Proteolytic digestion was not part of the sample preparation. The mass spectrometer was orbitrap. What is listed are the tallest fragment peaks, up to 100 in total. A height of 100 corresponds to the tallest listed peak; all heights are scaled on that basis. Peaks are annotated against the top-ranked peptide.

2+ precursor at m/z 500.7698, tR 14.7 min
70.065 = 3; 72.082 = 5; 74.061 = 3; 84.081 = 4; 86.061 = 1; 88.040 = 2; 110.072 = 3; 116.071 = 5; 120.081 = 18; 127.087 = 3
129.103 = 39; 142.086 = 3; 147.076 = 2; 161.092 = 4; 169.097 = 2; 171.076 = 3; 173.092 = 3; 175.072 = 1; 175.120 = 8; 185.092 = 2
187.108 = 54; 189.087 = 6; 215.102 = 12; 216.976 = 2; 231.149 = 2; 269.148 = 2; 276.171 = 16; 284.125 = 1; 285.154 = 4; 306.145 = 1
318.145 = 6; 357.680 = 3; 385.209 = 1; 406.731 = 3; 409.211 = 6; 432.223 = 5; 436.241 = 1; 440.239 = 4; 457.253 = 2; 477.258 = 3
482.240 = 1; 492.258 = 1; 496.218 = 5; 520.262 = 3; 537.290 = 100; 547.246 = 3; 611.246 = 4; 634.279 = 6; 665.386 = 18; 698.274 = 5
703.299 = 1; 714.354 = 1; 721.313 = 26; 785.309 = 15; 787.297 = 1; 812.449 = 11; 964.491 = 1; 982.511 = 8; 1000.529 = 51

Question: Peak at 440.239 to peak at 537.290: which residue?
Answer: Gap 97.051: proline (P), residue mass 97.053.

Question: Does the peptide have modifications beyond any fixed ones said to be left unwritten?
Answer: No, none to report.

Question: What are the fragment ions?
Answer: 537.290 = y5, 1000.529 = p, 120.081 = Imm-F, 665.386 = y6, 812.449 = y7, 175.120 = y1, 318.145 = b3-18, 189.087 = b2, 84.081 = Imm-K-17, 440.239 = y4, 161.092 = a2, 520.262 = y5-17, 110.072 = Imm-H, 74.061 = Imm-T, 70.065 = Imm-P, 406.731 = y7^2+, 171.076 = b2-18, 269.148 = y5^2+, 457.253 = y8^2+, 492.258 = p-17^2+

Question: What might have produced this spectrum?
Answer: STFKPGHAR
Certainty: 99%